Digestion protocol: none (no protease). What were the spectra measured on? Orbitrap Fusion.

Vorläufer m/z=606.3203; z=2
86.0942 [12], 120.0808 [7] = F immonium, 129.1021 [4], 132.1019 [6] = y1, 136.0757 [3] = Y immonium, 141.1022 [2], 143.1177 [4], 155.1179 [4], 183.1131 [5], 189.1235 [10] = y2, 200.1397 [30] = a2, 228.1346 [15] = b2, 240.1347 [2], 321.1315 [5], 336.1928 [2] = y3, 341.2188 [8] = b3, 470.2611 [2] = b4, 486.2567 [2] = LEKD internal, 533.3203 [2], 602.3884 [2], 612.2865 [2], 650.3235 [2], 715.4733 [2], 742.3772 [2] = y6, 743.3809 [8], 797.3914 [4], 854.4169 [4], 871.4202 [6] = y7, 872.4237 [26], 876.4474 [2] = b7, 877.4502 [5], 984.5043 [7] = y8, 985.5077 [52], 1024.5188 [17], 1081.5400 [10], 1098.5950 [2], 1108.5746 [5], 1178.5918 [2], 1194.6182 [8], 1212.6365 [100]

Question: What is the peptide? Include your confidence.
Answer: NLLEKDYFGL
Est. probability: 0.90
Alternatives: NLLEKDYFGI (prob. 0.10)

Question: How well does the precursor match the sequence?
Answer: m/z calculated: 606.3190. Resulting error: +2.2 ppm.

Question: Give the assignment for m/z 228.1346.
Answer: The signal at m/z 228.1346 corresponds to b2, namely the first 2 residues (NL), charge 1+.

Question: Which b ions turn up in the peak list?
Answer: b2, b3, b4 and b7.